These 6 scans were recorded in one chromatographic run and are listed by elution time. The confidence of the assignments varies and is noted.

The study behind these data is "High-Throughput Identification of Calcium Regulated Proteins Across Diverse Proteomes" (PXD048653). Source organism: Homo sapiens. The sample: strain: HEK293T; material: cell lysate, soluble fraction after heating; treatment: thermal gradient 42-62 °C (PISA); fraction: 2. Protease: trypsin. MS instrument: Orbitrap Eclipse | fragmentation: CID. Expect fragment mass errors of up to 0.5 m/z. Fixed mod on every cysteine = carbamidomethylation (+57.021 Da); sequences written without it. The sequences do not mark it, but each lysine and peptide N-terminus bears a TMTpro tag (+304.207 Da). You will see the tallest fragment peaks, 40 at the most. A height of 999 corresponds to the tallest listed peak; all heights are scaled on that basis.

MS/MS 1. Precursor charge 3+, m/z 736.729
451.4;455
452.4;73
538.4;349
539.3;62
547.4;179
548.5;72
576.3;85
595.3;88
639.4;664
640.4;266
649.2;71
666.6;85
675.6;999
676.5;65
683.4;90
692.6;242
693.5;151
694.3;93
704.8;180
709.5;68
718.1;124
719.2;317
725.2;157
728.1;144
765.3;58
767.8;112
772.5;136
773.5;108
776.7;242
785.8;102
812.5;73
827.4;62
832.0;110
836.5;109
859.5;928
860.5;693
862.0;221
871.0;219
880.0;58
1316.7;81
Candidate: QNPQSPPQDSSVTSK
Posterior probability: 0.90
Intensity explained: 63%
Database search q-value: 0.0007
Observed mass: 2207.165 Da
Fragment matches:
y(1) 451.4
y(1) 13C 452.4
y(2) 538.4
y(2) 13C 539.3
b(2) 547.4
b(2) 13C 548.5
y(3) 639.4
y(3) 13C 640.4
y(10)-H2O++ 666.6
y(10)++ 675.6
b(10)-H2O++ 683.4
b(10)++ 692.6
y(11)++ 719.2
b(4) 772.5
b(12)-H2O++ 776.7
b(12)++ 785.8
b(5) 859.5

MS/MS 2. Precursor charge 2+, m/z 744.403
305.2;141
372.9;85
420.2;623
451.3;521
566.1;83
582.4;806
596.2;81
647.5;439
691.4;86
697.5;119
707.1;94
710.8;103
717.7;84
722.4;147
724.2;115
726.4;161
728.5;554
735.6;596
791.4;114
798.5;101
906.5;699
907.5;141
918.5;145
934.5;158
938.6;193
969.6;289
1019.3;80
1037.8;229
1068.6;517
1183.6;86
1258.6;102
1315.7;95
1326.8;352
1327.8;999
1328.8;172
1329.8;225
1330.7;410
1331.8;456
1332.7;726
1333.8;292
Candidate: DVGNTDMK
Posterior probability: 0.99
Intensity explained: 40%
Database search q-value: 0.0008
Observed mass: 1486.791 Da
Fragment matches:
b(1) 420.2
y(1) 451.3
y(2) 582.4
y(3) 697.5
prec-H2O++ 735.6
b(5) 791.4
y(4) 798.5
b(6) 906.5
b(6) 13C 907.5
y(6) 969.6
y(7) 1068.6

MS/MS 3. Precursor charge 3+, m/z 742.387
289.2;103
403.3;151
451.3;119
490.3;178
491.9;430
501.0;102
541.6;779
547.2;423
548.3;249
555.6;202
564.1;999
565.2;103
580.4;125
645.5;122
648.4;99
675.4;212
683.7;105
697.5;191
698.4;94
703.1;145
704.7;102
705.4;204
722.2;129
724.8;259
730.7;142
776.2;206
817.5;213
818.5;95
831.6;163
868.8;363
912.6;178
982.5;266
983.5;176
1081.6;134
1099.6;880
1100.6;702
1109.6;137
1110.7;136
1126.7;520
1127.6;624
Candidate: QTYSESVPVIAAQGSNNR
Posterior probability: 0.90
Intensity explained: 58%
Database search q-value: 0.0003
Observed mass: 2224.139 Da
Fragment matches:
y(2) 289.2
y(3) 403.3
y(4) 490.3
b(6)++ 501.0
y(5) 547.2
y(11)++ 564.1
y(6) 675.4
b(3) 697.5
b(3) 13C 698.4
b(10)++ 705.4
b(12)++ 776.2
y(8) 817.5
y(8) 13C 818.5
b(14)++ 868.8
b(6)-H2O 982.5
b(7)-H2O 1081.6
b(7) 1099.6
b(7) 13C 1100.6
y(11)-NH3 1109.6
y(11) 1126.7

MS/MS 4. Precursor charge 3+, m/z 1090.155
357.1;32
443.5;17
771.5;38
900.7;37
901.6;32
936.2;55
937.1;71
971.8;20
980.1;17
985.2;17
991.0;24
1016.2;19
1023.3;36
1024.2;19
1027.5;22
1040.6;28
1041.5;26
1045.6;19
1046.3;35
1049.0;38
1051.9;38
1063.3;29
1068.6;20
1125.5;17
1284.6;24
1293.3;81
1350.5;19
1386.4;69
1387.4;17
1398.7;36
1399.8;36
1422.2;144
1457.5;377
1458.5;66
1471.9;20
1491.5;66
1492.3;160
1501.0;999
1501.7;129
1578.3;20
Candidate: NSHELGPCPEDGSDAPLEDSTADAAASPGP
Posterior probability: 0.60
Observed mass: 3267.443 Da
Fragment matches:
y(4) 357.1
b(14)++ 900.7
b(15)++ 936.2
y(15) 1398.7
y(15) 13C 1399.8

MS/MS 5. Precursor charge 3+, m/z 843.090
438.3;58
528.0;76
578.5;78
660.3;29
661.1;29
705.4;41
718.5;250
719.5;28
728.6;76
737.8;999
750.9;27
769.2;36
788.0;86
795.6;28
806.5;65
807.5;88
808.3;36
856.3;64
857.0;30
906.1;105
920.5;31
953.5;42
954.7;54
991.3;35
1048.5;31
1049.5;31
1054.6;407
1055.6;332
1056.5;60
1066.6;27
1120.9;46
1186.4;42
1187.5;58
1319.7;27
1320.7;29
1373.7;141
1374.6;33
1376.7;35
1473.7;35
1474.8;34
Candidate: LSWDFTPGPSSGASQCTGVLR
Posterior probability: 0.99
Intensity explained: 50%
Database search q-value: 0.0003
Observed mass: 2526.248 Da
Fragment matches:
y(13)++ 660.3
y(6) 705.4
y(15)++ 737.8
y(16)++ 788.0
b(13)-H2O++ 795.6
b(4) 806.5
y(8) 920.5
b(5) 953.5
y(10) 1048.5
b(6) 1054.6
y(13) 1319.7
y(14) 1376.7
y(15) 1473.7
y(15) 13C 1474.8

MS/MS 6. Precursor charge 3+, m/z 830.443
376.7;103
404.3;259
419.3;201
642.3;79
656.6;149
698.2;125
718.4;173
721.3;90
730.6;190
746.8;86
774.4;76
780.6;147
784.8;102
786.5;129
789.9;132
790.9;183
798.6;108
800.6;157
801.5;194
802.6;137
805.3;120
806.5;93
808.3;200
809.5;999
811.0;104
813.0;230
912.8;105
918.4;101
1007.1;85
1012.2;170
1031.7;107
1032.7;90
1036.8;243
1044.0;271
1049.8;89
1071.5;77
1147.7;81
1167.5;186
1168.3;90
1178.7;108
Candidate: VPPATAFEGHM[Oxidation]LLSGLEPFR
Posterior probability: 0.90
Intensity explained: 23%
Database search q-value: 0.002
Observed mass: 2488.307 Da
Fragment matches:
b(1) 404.3
y(3) 419.3
b(10)++ 656.6
y(6) 718.4
b(12)++ 786.5
y(7) 805.3
y(8) 918.4
y(9) 1031.7
y(9) 13C 1032.7
y(10) 1178.7